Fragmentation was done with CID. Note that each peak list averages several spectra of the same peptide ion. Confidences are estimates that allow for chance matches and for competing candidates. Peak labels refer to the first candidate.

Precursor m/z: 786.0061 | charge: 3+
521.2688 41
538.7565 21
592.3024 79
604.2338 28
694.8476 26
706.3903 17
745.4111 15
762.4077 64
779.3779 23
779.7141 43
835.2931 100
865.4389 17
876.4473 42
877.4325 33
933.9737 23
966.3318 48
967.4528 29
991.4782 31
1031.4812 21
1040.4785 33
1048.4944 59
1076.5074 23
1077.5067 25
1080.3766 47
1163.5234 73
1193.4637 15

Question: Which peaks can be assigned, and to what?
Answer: 521.2688: y4, 592.3024: y5 +A, 762.4077: y7 +GL, 876.4473: y8 +N, 991.4782: y9 +D, 1048.4944: y10 +G, 1163.5234: y11 +D, 604.2338: b6, 835.2931: b8 +C(+57.02)A, 966.3318: b9 +M, 1080.3766: b10 +N, 1193.4637: b11 +I, 1031.4812: y10-NH3

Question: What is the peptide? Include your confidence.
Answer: EGIC(+57.02)GSC(+57.02)AMNIDGDNGLAC(+57.02)LTK (firm)

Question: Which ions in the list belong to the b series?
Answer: b6, b8, b9, b10 and b11.